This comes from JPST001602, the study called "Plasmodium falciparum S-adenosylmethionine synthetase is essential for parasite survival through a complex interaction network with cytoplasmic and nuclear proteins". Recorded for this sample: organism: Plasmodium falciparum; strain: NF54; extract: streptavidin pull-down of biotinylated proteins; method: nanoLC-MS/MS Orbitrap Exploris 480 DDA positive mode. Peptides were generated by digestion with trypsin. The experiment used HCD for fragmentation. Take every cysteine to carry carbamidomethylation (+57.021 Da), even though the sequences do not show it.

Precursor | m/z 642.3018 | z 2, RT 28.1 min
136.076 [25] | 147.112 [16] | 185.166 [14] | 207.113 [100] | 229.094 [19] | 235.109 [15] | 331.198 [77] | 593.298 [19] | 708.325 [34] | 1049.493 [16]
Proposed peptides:
#1 SFNNLDFDPSK [0.99]
Modified residues: none | Precursor mass error: +4.7 ppm | Explained intensity: 88% | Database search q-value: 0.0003 | Termini: one end was not made by the enzyme | Order taken from the database: S1-F2, N3-L5, F7-D8, P9-S10
Peak identities:
147.112	y1
207.113	a2
229.094	internal-NN
235.109	b2
331.198	y3
593.298	y5
708.325	y6
1049.493	y9